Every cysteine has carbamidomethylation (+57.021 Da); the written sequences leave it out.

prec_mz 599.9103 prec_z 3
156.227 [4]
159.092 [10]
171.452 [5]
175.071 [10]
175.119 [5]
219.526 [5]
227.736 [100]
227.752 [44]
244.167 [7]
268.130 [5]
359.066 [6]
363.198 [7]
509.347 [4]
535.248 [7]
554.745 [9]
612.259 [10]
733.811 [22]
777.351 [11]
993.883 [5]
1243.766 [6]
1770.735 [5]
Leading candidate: DSEGWDHGHGGGAGDTSR
Confidence: 90%
Next best: -
Mods: none | Chemical formula: C71H100N26O30 | Calculated monoisotopic mass: 1796.7099 Da | Backbone bonds with an ion: 7 of 17 | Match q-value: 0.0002 | Neutral mass: 1796.709 Da
Ions assigned:
159.092  Imm-W
175.071  a2
175.119  y1
268.130  y5 2+
363.198  y3
535.248  y5
554.745  y12 2+
612.259  y13 2+
733.811  y15 2+
777.351  y9

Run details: Proteins were subjected to digestion with trypsin. These are HCD spectra.